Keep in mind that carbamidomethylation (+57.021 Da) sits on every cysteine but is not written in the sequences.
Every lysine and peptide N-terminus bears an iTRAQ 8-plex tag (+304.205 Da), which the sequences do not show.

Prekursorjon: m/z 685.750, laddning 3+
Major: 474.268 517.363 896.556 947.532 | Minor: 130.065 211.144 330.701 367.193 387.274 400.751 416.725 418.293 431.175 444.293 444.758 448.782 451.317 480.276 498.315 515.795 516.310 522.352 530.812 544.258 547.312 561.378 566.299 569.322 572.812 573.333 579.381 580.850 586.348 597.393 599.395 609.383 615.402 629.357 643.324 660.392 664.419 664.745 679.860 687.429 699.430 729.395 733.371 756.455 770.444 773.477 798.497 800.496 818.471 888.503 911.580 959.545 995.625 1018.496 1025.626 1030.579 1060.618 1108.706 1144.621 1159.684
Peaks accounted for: 211.144 = internal PL | 387.274 = y3 | 418.293 = b1 | 431.175 = internal PWM(ox) | 444.293 = y4 | 448.782 = y8²⁺ | 498.315 = y9²⁺ | 517.363 = b2 | 544.258 = internal PWM(ox)I | 573.333 = y5 | 643.324 = internal PWM(ox)IV | 664.419 = p-CH4SO³⁺ | 800.496 = b4 | 896.556 = y8 | 947.532 = b5 | 995.625 = y9 | 1060.618 = b6 | 1108.706 = y10 | 1159.684 = b7
Best candidate: IVPWM(ox)IVPLIQ(deam)GVLR (prob. 99%)
Mods: oxidation on M5 and deamidation on Q11 | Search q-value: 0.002 | Neutral mass: 2054.228 Da

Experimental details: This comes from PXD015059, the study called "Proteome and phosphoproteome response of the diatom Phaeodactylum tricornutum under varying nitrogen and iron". The sample was taken from Phaeodactylum tricornutum. The sample: material: cells. Digestion enzyme: trypsin. Which instrument? LTQ Orbitrap Velos.